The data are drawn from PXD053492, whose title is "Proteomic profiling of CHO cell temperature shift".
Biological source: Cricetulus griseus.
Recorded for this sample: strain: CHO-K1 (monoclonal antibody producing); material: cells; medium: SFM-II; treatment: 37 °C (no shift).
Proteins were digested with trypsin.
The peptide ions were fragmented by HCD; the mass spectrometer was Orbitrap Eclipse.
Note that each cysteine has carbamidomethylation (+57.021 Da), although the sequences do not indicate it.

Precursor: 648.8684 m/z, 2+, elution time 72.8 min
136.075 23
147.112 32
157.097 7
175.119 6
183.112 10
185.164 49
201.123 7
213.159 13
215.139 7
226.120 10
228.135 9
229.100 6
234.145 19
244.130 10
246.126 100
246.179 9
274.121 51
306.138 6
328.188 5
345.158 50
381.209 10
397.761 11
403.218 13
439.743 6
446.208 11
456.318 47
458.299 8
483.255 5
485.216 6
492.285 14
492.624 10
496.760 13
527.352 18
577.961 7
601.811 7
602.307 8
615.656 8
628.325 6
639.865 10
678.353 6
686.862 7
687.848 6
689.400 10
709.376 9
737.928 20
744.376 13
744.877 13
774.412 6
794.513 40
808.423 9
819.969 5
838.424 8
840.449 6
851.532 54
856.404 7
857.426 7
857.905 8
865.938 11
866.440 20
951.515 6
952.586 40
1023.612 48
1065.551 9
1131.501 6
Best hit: CLATGPGIAPIVK
ID confidence: 0.99
Alternatives: nothing close
Modified residues: only the fixed ones; Molecular formula: C58H101N15O16S; Mass error: -3.8 ppm; Matched intensity: 58%; Cleavages seen: 8 of 12; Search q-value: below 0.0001; Order not fixed by the main ion series: C1-L2, P6-I8, P10-I11
Ion assignments: y1+ at 147.112, y2+ at 246.179, y4+ at 456.318, y5+ at 527.352, y8+ at 794.513, y8++ at 397.761, y9+ at 851.532, y10+ at 952.586, y11+ at 1023.612, b2+ at 274.121, b3+ at 345.158, b4+ at 446.208, b5-H2O+ at 485.216, a2+ at 246.126, p-H2O++ at 639.865, int(IV-CO) at 185.164, int(IV) at 213.159